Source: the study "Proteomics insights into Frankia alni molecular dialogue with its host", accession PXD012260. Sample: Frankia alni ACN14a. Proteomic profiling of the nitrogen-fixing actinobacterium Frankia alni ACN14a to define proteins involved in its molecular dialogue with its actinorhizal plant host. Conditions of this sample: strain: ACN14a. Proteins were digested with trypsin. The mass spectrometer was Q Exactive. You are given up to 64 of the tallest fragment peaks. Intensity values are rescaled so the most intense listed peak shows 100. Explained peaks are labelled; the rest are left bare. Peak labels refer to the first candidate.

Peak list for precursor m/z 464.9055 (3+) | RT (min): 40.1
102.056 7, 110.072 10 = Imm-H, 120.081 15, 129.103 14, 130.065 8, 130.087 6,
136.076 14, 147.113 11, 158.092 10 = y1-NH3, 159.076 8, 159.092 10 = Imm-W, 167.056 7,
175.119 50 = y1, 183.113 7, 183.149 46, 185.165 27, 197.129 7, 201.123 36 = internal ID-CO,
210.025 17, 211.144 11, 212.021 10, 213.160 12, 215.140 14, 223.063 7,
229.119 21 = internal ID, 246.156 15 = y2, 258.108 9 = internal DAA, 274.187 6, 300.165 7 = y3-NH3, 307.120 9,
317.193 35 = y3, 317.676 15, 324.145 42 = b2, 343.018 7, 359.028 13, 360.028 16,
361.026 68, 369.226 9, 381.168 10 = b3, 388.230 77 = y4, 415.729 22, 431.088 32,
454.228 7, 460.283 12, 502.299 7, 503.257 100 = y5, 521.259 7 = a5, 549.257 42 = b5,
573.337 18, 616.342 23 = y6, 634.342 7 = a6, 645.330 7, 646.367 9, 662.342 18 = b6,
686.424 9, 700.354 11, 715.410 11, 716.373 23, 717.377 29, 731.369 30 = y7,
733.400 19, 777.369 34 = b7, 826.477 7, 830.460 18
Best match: WHGPAIDLDAAAR (99%)
Modified residues: none
Theoretical neutral mass: 1391.6946 Da
Bonds covered: 10 of 12
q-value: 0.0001
Protein match: NADH dehydrogenase (H(2)O(2) forming NADH oxidase) (NADH:oxygen oxidoreductase) (FRAAL2433, Q0RN13)
Organism: Frankia alni
Precursor neutral mass: 1391.695 Da
Order taken from the database: W1-H2, P4-A5